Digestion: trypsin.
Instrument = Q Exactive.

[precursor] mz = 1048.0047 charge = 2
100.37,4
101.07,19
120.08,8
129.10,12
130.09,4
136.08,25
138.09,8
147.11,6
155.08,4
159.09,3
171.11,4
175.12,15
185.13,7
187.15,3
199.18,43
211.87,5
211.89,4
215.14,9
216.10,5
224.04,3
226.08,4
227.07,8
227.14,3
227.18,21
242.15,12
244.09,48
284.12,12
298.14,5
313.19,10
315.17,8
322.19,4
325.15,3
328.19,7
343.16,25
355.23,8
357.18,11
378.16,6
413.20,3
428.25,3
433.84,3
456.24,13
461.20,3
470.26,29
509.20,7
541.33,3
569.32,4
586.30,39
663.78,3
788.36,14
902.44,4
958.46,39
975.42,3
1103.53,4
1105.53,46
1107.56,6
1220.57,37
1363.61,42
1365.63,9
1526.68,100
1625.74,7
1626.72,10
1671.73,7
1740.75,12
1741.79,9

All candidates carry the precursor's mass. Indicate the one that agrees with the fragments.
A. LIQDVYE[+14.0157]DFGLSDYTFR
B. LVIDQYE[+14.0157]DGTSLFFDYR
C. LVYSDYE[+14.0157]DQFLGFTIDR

Selected: A, LIQDVYE[+14.0157]DFGLSDYTFR. Series b and y, matched ions: 15 for A, 6 for B and 1 for C.

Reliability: fairly high, 90%
Marked peaks:
mz,ion
101.07,imm Q
120.08,imm F
136.08,imm Y
171.11,internal GL
175.12,y1
199.18,a2
216.10,internal QD-CO
227.18,b2
242.15,internal IQ
244.09,internal QD
322.19,y2
343.16,internal QDV
355.23,b3
357.18,internal IQD
378.16,internal DVY
456.24,internal IQDV
470.26,b4
569.32,b5
586.30,y4
788.36,y6
958.46,y8
1105.53,y9
1220.57,y10
1363.61,y11
1526.68,y12
1625.74,y13
1740.75,y14